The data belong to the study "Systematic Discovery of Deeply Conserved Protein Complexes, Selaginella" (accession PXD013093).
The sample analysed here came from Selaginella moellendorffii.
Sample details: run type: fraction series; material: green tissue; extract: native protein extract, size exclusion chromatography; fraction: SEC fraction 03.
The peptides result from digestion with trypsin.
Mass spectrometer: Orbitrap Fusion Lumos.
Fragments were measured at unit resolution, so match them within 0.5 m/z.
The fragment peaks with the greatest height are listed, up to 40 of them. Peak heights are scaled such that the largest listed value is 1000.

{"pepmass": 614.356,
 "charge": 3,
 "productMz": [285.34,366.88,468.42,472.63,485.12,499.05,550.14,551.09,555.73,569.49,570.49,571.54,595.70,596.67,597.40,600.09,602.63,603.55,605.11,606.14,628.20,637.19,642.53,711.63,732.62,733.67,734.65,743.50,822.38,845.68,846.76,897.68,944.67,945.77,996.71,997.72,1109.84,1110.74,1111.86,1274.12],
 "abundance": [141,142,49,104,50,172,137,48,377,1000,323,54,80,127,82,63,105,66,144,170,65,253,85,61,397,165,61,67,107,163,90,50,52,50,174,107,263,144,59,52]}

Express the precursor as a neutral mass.
1840.046 Da = 3 × (m/z − 1.00728).

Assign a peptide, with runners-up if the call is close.
VVTVDQTPGVLYPVVVR
Conf.: 99%

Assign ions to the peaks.
285.34 y(5) 2+, 366.88 y(6) 2+, 472.63 y(4), 499.05 b(10) 2+, 550.14 y(10) 2+, 555.73 b(11) 2+, 569.49 y(5), 570.49 y(5) isotope, 628.20 b(12)-H2O 2+, 637.19 b(12) 2+, 642.53 b(6), 732.62 y(6), 733.67 y(6) isotope, 743.50 b(7), 822.38 y(15) 2+, 845.68 y(7), 846.76 y(7) isotope, 897.68 b(9), 944.67 y(8), 996.71 b(10), 997.72 b(10) isotope, 1109.84 b(11), 1110.74 b(11) isotope